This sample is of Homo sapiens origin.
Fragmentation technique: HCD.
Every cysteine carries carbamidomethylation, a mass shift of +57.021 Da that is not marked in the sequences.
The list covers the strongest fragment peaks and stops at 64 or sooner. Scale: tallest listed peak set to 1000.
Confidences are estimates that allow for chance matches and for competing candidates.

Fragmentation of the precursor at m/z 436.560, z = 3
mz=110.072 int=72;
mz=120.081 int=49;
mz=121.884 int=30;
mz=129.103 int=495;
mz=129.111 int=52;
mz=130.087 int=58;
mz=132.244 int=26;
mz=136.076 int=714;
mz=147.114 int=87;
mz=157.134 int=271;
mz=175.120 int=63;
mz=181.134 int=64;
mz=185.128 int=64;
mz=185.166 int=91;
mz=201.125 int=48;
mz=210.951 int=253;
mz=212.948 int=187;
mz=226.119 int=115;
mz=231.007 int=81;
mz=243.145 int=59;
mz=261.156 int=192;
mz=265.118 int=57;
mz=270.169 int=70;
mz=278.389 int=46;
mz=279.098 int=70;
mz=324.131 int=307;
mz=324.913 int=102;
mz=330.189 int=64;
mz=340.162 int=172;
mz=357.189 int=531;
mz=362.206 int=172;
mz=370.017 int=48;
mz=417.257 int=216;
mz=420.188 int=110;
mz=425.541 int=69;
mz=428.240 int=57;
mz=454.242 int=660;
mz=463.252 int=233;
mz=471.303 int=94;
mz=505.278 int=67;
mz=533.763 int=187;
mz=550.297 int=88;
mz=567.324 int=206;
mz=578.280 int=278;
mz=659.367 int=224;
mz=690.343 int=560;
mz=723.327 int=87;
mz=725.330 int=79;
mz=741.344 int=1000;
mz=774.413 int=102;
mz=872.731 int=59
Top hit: KNNPLYDTTNK - firm
Mods: none
Elemental formula: C56H90N16O20
Calculated monoisotopic mass: 1306.6517 Da
Matched intensity: 57%
Source protein: Cell surface glycoprotein CD200 receptor 1 (CD200R1, Q8TD46)
Location: 320-330
Organism: Homo sapiens
Fragment annotation: 129.103 (y1-H2O), 130.087 (y1-NH3), 136.076 (Imm-Y), 147.114 (y1), 226.119 (b2-NH3), 243.145 (b2), 261.156 (y2), 279.098 (internal YD), 340.162 (b3-NH3), 357.189 (b3), 362.206 (y3), 454.242 (b4), 463.252 (y4), 550.297 (b5-NH3), 567.324 (b5), 578.280 (y5), 723.327 (y6-H2O), 741.344 (y6)